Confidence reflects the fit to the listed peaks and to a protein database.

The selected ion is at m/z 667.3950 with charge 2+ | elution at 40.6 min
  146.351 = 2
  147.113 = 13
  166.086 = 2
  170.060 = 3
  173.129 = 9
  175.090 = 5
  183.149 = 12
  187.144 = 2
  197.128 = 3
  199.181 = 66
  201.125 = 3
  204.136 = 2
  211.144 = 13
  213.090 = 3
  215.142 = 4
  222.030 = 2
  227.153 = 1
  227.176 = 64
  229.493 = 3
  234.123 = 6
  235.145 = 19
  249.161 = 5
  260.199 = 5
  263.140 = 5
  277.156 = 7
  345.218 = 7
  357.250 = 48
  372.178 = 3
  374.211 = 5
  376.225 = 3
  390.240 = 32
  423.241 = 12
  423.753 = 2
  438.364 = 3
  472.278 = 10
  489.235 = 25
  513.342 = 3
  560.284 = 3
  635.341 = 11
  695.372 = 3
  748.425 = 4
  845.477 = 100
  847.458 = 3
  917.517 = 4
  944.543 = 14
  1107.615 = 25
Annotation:
147.113 y1
260.199 y2
357.250 y3
472.278 y4
635.341 y5
748.425 y6
845.477 y7
423.241 y7²⁺
944.543 y8
1107.615 y9
227.176 b2
390.240 b3
199.181 a2
183.149 internal PL-CO
197.128 internal VP
211.144 internal PL
235.145 internal YV-CO
249.161 internal IY-CO
263.140 internal YV
277.156 internal IY
374.211 internal PLY
376.225 internal IYV
489.235 internal PLYD
Top hit: LIYVPLYDPLK
Match probability: 99%
Modified residues: none
Precursor error: +4.6 ppm
Explained intensity: 86%
Cleavages seen: 9 of 10
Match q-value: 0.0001
Order not fixed by the main ion series: none

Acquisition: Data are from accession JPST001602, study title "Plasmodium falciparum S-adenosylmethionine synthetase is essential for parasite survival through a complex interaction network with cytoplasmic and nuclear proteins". Sample conditions: organism: Plasmodium falciparum; strain: NF54; extract: streptavidin pull-down of biotinylated proteins; method: nanoLC-MS/MS Orbitrap Exploris 480 DDA positive mode. Protease: trypsin. Fragmentation was carried out by HCD.